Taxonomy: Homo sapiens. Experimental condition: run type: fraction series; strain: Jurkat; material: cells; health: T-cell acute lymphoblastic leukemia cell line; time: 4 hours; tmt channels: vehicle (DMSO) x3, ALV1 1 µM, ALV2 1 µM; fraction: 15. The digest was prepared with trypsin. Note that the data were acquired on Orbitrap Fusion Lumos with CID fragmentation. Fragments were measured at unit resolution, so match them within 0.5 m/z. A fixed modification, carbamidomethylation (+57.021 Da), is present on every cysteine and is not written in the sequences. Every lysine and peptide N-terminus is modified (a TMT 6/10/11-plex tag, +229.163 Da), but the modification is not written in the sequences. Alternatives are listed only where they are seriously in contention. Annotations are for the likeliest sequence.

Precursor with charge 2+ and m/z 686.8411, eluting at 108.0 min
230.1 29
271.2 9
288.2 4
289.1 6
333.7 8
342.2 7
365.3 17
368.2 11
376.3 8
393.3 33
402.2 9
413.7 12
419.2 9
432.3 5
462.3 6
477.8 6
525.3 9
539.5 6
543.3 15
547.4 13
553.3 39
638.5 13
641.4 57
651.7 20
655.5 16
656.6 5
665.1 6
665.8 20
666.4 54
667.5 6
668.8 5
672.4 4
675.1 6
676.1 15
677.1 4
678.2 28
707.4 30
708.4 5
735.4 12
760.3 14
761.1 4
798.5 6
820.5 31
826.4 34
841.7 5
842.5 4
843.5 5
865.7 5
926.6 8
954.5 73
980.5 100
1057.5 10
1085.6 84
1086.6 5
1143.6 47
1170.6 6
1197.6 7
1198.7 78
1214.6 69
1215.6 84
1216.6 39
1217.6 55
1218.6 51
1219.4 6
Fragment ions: y2-17 = 271.2, y2 = 288.2, a1 = 365.3, b1 = 393.3, y3-17 = 402.2, y3 = 419.2, a2 = 525.3, y4 = 547.4, b2 = 553.3, a3 = 638.5, b3 = 666.4, b3 M+1 = 667.5, prec-18^2 = 678.2, y5 = 707.4, y5 M+1 = 708.4, a4 = 798.5, y6 = 820.5, b4 = 826.4, a5 = 926.6, b5 = 954.5, y7 = 980.5, a6 = 1057.5, b6 = 1085.6, b6 M+1 = 1086.6, a7 = 1170.6, b7 = 1198.7
Top hit: YCLCQMLR
Confidence: 99%
PTMs: only the fixed ones | Elemental formula: C55[13C]4H98N15[15N]O15S3 | Calculated monoisotopic mass: 1371.6664 Da | Error: +0.9 ppm | Matched intensity: 51% | Backbone bonds with an ion: 7 of 7 | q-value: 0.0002 | Protein match: tRNA-dihydrouridine(20) synthase [NAD(P)+]-like (DUS2, Q9NX74) | Location: 283-290 | Measured neutral mass: 1371.668 Da